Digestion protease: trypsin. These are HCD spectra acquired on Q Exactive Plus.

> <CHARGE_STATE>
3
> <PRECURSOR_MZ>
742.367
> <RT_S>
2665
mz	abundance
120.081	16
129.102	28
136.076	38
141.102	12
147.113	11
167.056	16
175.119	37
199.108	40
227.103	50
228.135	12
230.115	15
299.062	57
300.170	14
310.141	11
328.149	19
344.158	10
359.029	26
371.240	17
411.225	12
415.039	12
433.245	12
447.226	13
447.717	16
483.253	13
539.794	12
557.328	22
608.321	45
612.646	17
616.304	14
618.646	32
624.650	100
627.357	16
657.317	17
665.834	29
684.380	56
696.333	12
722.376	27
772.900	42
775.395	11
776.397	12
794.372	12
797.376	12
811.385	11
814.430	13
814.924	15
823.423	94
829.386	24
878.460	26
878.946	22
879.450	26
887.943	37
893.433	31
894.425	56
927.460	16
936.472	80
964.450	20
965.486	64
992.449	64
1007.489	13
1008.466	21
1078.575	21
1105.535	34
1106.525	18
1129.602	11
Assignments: 175.119 is y1, 371.240 is y3, 627.357 is y6, 684.380 is y7, 411.225 is y8 2+, 878.460 is y9, 965.486 is y10, 483.253 is y10 2+, 1078.575 is y11, 539.794 is y11 2+, 608.321 is y12 2+, 772.900 is y15 2+, 823.423 is y16 2+, 887.943 is y17 2+, 936.472 is y18 2+, 624.650 is y18 3+, 878.946 is y17-H2O 2+, 927.460 is y18-H2O 2+, 992.449 is b9-H2O, 199.108 is internal-PE-CO, 227.103 is internal-PE, 310.141 is internal-PET-H2O, 328.149 is internal-PET, 879.450 is y17-H2O 2+ 13C
Leading candidate: [-17.0265]-QELPETELSHLSGHGGAQPVR, probability 0.99
Formula: C95H149N29O33 | Theoretical neutral mass: 2224.0873 Da | Bonds covered: 13 of 20 | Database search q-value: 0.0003 | Neutral mass: 2224.079 Da